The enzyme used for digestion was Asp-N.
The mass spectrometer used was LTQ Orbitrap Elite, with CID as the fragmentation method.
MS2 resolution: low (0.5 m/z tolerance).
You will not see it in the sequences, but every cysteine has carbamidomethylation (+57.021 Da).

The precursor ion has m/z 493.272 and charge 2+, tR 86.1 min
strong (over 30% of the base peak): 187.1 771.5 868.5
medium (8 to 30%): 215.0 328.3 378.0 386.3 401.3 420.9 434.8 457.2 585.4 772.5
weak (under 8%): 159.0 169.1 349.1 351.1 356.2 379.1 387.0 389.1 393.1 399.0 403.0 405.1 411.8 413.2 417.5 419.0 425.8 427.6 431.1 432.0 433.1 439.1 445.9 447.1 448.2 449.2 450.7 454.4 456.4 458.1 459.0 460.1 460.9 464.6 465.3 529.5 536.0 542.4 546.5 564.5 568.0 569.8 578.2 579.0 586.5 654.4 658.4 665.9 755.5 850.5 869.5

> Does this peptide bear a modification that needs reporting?
No, none.

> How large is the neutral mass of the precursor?
Neutral mass: 984.529 Da; formula: (m/z − 1.00728) × 2.

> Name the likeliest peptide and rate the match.
- DVWKEPLV | 99%

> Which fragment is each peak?
328.3 y3, 457.2 y4, 585.4 y5, 771.5 y6, 386.3 y6^2+, 215.0 b2, 401.3 b3, 658.4 b5, 755.5 b6, 868.5 b7, 434.8 b7^2+, 850.5 b7-H2O, 187.1 a2, 159.0 immonium W, 458.1 y4 M+1, 586.5 y5 M+1, 772.5 y6 M+1, 869.5 b7 M+1